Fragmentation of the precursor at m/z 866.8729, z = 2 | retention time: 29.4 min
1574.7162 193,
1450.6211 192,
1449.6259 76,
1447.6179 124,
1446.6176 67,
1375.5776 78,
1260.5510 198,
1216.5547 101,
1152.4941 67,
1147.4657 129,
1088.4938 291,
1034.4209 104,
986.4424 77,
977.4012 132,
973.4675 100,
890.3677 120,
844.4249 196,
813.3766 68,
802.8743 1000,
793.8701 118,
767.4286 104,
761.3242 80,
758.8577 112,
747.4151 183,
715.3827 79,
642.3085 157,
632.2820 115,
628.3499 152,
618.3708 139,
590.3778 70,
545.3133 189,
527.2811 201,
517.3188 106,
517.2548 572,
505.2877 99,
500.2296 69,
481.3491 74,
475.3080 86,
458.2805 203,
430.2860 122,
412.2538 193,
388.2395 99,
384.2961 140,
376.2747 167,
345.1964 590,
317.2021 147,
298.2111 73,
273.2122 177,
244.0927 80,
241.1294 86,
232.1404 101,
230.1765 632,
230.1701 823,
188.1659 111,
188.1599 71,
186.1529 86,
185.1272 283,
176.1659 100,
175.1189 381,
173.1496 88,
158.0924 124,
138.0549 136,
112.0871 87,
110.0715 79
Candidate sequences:
  (+229.16)-DLSM(+15.99)SEEDQM(+15.99)MR, toss-up, 50%
  (+229.16)-DLSM(+15.99)SEEDQMM(+15.99)R, toss-up, 40%
Localization is not certain.
From protein: E3 ubiquitin-protein ligase HUWE1 (HUWE1, Q7Z6Z7) | Position in protein: 1366-1377 | Organism: Homo sapiens | Observed mass: 1731.731 Da
Fragment matches for the first candidate:
1574.7162 193 = ?,
1450.6211 192 = ?,
1449.6259 76 = ?,
1447.6179 124 = ?,
1446.6176 67 = ?,
1375.5776 78 = ?,
1260.5510 198 = ?,
1216.5547 101 = b9-CH4SO,
1152.4941 67 = b8,
1147.4657 129 = ?,
1088.4938 291 = b8-CH4SO,
1034.4209 104 = ?,
986.4424 77 = ?,
977.4012 132 = y8-CH4SO,
973.4675 100 = b7-CH4SO,
890.3677 120 = y7-CH4SO,
844.4249 196 = b6-CH4SO,
813.3766 68 = ?,
802.8743 1000 = ?,
793.8701 118 = ?,
767.4286 104 = ?,
761.3242 80 = y6-CH4SO,
758.8577 112 = ?,
747.4151 183 = ?,
715.3827 79 = b5-CH4SO,
642.3085 157 = ?,
632.2820 115 = y5-CH4SO,
628.3499 152 = b4-CH4SO,
618.3708 139 = ?,
590.3778 70 = ?,
545.3133 189 = b3,
527.2811 201 = ?,
517.3188 106 = a3,
517.2548 572 = y4-CH4SO,
505.2877 99 = ?,
500.2296 69 = ?,
481.3491 74 = ?,
475.3080 86 = ?,
458.2805 203 = b2,
430.2860 122 = a2,
412.2538 193 = ?,
388.2395 99 = ?,
384.2961 140 = ?,
376.2747 167 = ?,
345.1964 590 = b1,
317.2021 147 = a1,
298.2111 73 = ?,
273.2122 177 = ?,
244.0927 80 = ?,
241.1294 86 = ?,
232.1404 101 = ?,
230.1765 632 = ?,
230.1701 823 = whole tag,
188.1659 111 = ?,
188.1599 71 = ?,
186.1529 86 = ?,
185.1272 283 = ?,
176.1659 100 = ?,
175.1189 381 = y1,
173.1496 88 = ?,
158.0924 124 = y1-NH3,
138.0549 136 = ?,
112.0871 87 = imm R-NH3,
110.0715 79 = ?

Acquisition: The sample analysed here came from Homo sapiens. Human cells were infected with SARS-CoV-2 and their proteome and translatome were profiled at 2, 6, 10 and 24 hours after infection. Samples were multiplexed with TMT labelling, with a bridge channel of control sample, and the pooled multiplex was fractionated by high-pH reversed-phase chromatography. Sample details: run type: fraction series; material: cells; fraction: 1. Protein digestion was performed with trypsin. Instrument: Q Exactive HF, HCD.